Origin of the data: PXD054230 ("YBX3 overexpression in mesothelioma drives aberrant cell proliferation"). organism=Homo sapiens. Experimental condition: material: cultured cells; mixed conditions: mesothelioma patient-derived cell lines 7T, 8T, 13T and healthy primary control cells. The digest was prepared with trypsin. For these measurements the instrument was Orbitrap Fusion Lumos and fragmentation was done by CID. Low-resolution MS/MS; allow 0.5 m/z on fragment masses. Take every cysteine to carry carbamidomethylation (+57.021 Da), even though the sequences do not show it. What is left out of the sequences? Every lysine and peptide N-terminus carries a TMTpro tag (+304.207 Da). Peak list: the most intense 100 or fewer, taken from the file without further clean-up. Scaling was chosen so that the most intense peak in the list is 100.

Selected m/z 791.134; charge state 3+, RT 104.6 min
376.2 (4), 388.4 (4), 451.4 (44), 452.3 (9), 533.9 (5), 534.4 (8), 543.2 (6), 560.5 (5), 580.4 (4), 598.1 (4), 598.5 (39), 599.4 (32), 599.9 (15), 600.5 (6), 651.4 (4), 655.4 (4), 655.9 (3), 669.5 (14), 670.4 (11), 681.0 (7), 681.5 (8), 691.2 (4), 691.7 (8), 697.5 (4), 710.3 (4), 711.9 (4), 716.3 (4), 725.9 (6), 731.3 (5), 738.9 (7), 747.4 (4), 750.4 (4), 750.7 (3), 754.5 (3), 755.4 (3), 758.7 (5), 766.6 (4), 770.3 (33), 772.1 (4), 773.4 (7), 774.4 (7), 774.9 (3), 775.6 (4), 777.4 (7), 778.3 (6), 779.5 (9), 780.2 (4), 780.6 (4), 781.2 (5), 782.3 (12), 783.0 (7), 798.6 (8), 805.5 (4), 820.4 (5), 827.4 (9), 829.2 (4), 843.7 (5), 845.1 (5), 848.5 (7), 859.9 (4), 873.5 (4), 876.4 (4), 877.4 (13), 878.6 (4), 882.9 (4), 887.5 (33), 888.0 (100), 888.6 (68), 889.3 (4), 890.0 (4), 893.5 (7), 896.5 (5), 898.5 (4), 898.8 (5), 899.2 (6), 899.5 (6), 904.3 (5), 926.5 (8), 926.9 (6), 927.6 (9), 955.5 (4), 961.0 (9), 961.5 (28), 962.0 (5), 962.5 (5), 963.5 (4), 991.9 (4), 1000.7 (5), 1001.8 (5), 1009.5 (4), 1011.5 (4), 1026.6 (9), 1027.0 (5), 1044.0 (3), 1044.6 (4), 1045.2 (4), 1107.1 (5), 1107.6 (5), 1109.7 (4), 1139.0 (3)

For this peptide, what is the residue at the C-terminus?
Residue: lysine (K).

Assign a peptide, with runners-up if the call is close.
AALGPLVTGLYDVQAFK
Certainty: near certain
Competing matches: -

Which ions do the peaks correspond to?
888.0 is b15++; 451.4 is y1; 598.5 is y2; 961.5 is b16++; 669.5 is y3; 827.4 is b6; 452.3 is y1 13C; 896.5 is y5; 560.5 is b3; 376.2 is b1

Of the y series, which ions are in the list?
y1, y2, y3 and y5.